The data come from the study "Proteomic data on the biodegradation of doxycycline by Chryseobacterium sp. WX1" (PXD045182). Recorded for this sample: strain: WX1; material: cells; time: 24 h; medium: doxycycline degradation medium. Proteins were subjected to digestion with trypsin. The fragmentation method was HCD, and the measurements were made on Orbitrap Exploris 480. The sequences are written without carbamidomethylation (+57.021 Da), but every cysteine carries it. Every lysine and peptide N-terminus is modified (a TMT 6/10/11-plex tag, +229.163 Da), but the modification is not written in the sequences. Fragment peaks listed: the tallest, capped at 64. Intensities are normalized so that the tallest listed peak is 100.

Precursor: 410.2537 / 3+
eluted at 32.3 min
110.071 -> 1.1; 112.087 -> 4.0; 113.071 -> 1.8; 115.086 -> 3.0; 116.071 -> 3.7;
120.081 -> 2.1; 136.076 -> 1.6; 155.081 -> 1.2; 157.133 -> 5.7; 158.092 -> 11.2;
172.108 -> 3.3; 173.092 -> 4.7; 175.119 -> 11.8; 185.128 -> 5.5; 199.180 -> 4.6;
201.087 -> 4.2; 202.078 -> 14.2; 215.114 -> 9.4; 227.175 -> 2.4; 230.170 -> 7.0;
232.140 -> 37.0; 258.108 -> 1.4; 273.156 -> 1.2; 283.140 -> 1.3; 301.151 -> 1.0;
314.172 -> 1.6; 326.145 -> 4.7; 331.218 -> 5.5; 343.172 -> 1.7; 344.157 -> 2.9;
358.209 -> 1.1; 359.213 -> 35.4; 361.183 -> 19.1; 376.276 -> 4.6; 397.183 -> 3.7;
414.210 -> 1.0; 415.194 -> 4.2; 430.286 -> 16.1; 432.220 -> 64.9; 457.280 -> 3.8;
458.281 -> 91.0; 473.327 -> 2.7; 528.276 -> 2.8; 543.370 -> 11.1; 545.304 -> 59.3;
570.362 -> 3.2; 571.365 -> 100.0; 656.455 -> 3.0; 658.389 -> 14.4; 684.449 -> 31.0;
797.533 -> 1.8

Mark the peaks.
571.365 → b3
458.281 → b2
432.220 → y4
545.304 → y5
232.140 → y2
359.213 → b1
684.449 → b4
361.183 → y3
430.286 → a2
658.389 → y6
175.119 → y1
158.092 → y1-17
543.370 → a3
215.114 → y2-17
230.170 → whole tag
157.133 → int(LA-28)
331.218 → a1
185.128 → int(LA)
173.092 → int(AE-28)
199.180 → int(II-28)
415.194 → y4-17
201.087 → int(AE)
112.087 → imm(R-17)
656.455 → a4
344.157 → y3-17
528.276 → y5-17
227.175 → int(II)
797.533 → b5
343.172 → y3-18
314.172 → int(LAE)
258.108 → int(AEG)
273.156 → y5^2+
414.210 → y4-18

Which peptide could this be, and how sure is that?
{"EVIILAEGR": "almost certain"}

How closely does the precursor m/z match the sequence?
m/z (calc) = 410.2536; error = +0.2 ppm.

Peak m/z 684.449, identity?
Assignment for m/z 684.449: b4, i.e. the first 4 residues (EVII), charge 1+.

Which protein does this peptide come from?
Adenosylhomocysteinase (ahcY, A0ABM8K4M7, Chryseobacterium gambrini), residues 340 to 348 (not unique: other genes encoding it, 1).